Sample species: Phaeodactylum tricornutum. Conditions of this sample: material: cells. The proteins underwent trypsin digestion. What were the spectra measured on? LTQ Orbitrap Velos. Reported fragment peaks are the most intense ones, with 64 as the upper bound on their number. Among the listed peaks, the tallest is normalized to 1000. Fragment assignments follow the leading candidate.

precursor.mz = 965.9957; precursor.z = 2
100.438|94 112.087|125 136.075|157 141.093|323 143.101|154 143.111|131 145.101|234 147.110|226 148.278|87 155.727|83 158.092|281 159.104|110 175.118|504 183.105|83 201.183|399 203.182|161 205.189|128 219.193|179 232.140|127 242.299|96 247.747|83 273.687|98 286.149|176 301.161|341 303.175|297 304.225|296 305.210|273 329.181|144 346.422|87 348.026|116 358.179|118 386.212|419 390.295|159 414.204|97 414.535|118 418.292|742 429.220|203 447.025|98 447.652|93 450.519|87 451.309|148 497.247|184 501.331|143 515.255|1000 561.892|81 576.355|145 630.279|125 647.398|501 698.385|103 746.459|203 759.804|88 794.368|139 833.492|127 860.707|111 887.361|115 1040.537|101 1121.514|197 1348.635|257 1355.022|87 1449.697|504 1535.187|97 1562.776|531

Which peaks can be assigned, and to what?
175.118: y1 | 232.140: y2 | 303.175: y3 | 418.292: b1 | 576.355: b3 | 647.398: b4 | 746.459: b5 | 833.492: b6 | 158.092: y1-17 | 286.149: y3-17 | 386.212: y4-64 | 515.255: y5-64 | 630.279: y6-64 | 1121.514: y10-64 | 1348.635: y13-64 | 501.331: b2-18 | 390.295: a1 | 329.181: int. SQL | 112.087: immonium R-17 | 136.075: immonium Y | 305.210: intact tag

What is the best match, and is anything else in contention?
{"[iTRAQ8plex]-LTGAVSQLYDEM[Oxidation]AGR": "confident, 99%"}

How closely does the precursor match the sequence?
m/z calculated: 965.9959. Resulting error: -0.2 ppm.

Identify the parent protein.
60S ribosomal protein L18a (PTTT1_LOCUS14136, A0A8J9T2G5), residues 102 to 116.